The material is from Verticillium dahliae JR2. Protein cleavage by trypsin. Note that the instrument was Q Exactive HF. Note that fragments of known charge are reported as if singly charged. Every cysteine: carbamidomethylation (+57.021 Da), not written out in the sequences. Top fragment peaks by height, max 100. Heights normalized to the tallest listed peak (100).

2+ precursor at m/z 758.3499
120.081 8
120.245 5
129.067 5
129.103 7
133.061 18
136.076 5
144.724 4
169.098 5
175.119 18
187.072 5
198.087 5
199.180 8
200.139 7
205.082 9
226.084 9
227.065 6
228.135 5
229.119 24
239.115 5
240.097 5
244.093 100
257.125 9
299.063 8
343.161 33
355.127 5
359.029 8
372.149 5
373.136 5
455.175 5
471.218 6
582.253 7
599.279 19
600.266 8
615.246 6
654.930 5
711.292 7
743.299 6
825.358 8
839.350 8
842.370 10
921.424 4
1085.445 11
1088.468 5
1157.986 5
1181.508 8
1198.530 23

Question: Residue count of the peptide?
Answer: 13 amino acid residues.

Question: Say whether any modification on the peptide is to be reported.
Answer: No, none.

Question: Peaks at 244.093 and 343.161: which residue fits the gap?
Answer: gap=99.068; residue=valine (V); residue mass=99.068

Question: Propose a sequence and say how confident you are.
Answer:
1) DQVQQNEENLIDA (confident, 99%)

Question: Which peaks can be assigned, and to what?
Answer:
y(2)-H2O 187.07
internal-QV-CO 200.14
y(2) 205.08
b(2)-H2O 226.08
b(2)-NH3 227.07
internal-QV 228.14
internal-ID 229.12
b(2) 244.09
internal-QQ 257.13
b(3) 343.16
internal-NEE-H2O 355.13
internal-QNE 372.15
internal-NEE 373.14
b(4) 471.22
b(5)-NH3 582.25
b(5) 599.28
b(7) 842.37
b(9) 1085.45
b(10)-NH3 1181.51
b(10) 1198.53

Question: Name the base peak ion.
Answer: m/z 244.093 is assigned as b(2), that is, the first 2 residues (DQ), charge 1+.

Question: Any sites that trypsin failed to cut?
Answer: None.

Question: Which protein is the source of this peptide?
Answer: Vacuolar proton pump subunit B (BJF96_g7959, A0A2J8ER40), residues 494 to 506.